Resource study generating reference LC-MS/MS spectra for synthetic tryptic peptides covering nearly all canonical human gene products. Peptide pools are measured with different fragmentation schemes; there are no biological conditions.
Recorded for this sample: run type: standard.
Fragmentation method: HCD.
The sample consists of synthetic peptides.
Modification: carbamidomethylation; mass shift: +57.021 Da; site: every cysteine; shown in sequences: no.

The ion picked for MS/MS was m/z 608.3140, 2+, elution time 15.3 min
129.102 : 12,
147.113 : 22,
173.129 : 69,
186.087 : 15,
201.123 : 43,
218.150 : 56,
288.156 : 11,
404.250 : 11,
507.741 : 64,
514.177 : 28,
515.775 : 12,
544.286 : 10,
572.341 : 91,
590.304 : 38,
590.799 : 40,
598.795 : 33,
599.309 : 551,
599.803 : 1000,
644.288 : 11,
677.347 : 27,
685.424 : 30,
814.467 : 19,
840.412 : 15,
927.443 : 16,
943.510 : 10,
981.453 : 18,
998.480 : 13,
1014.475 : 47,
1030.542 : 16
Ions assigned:
147.113	y1 +K
218.150	y2 +A
572.341	y5 +PKE
685.424	y6 +L
814.467	y7 +E
943.510	y8 +E
1030.542	y9 +S
515.775	y9++
544.286	y10++ +G
186.087	b2 +QG
644.288	b6
998.480	b9 +PKE
129.102	y1-H2O
201.123	y2-NH3
514.177	b5-NH3
981.453	b9-NH3
599.309	prec-H2O++
599.803	prec-NH3++
Proposed peptide: QGSEELPKEAK (0.99)
Modified residues: none | Calculated mass: 1214.6143 Da | Precursor mass error: -0.7 ppm | Residues the ladder does not order: P7-E9